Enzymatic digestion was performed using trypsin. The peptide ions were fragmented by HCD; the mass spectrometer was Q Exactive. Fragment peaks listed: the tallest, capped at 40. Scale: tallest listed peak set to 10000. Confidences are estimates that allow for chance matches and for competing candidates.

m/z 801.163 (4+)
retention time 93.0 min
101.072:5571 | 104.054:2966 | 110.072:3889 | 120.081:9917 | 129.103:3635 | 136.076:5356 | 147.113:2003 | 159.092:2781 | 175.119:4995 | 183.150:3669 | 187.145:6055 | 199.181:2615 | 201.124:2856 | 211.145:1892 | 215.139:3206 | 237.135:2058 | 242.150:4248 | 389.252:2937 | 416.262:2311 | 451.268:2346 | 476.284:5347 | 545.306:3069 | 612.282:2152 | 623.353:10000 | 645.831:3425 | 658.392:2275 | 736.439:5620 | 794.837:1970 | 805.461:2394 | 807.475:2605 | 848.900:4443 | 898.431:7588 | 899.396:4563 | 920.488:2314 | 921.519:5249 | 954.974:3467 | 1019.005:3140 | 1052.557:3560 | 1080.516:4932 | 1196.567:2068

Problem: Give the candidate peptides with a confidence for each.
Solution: LM(+15.99)DHVGTEPSIKEDQVIQLMNAIFSK(+114.04)K (secure)

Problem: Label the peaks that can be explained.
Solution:
ion	m/z
y4	623.353
imm(F)	120.081
b16^2	898.431
y5	736.439
imm(Q)	101.072
y3	476.284
y7	921.519
b8	899.396
b15^2	848.900
int IQ	242.150
imm(H)	110.072
y1-H2O	129.103
y8	1052.557
b17^2	954.974
b18^2	1019.005
y13^3	545.306
imm(M)	104.054
y2	389.252
int SI	201.124
y6	807.475
b5	612.282
b11	1196.567
int HV	237.135
y1	147.113

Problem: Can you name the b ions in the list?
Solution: b5, b8, b11, b15, b16, b17 and b18.

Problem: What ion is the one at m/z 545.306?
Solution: You are looking at y13^3 at m/z 545.306, which corresponds to the last 13 residues (QVIQLMNAIFSKK), charge 3+.

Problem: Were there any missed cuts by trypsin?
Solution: The chain stayed uncut after K12, which makes 1.